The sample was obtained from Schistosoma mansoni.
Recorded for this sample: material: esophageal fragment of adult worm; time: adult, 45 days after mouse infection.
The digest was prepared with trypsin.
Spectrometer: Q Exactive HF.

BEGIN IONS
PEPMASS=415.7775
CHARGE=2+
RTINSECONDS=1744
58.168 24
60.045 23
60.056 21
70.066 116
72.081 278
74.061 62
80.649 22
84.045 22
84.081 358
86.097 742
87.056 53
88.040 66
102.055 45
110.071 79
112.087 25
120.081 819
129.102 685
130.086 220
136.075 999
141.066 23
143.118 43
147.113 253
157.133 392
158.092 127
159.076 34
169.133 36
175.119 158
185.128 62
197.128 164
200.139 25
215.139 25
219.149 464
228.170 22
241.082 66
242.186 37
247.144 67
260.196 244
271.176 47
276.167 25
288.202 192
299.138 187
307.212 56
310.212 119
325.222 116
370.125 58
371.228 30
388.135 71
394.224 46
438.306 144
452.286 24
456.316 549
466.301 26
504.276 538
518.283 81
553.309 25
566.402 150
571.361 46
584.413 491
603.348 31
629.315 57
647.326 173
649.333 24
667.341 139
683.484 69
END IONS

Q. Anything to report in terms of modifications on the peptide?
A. Modifications to report: none.

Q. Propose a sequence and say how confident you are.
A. FVKPVLK
Confidence in the match: almost certain

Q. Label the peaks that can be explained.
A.
immonium F	120.081
immonium L/I	86.097
y1-18	129.102
y4	456.316
y5	584.413
a2	219.149
immonium K-17	84.081
immonium V	72.081
y1	147.113
y2	260.196
y1-17	130.086
int PV	197.128
y4-18	438.306
int PVL	310.212
immonium P	70.066
int VKP	325.222
y6	683.484
b2	247.144
b5	571.361
y2-18	242.186
int PV-28	169.133
int VK	228.170

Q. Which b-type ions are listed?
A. b2 and b5.